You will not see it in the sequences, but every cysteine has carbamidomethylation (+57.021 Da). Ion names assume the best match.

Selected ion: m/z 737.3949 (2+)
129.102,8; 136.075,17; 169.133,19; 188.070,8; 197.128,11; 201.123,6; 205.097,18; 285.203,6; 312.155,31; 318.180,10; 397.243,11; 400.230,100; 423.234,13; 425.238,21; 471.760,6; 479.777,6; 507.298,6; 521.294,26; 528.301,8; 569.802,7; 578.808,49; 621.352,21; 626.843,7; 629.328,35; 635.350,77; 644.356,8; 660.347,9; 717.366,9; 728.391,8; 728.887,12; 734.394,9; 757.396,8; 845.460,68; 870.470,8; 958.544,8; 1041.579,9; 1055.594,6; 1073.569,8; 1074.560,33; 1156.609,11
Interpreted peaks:
136.075	imm(Y)
169.133	int PV-28
197.128	int PV
205.097	y1
285.203	b2
312.155	int PVD
318.180	y2
400.230	b3
423.234	b7^2
425.238	int PVDI
471.760	b8^2
521.294	b9^2
569.802	b10-18^2
578.808	b10^2
629.328	y5
635.350	b11^2
660.347	b5
717.366	b6
728.391	parent-18^2
728.887	parent-17^2
845.460	b7
1041.579	b9
1074.560	y9
1156.609	b10
Hits:
* RKDPYGKPVDIW [uncertain]
* RKDPYGKPVDLW [uncertain]

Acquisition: Biological source: Homo sapiens. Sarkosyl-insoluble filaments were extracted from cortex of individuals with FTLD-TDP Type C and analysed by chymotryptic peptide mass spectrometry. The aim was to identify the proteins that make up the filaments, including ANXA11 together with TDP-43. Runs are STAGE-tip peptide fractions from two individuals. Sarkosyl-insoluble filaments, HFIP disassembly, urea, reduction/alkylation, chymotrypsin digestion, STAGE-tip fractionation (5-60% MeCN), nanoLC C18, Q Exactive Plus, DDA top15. Sample details: material: prefrontal cortex, sarkosyl-insoluble filament extract; clinical group: FTLD-TDP type C; extract: sarkosyl-insoluble, chymotrypsin digest; fraction: 4. The digesting enzyme was chymotrypsin. The measurements used Q Exactive Plus as the mass spectrometer and HCD for fragmentation.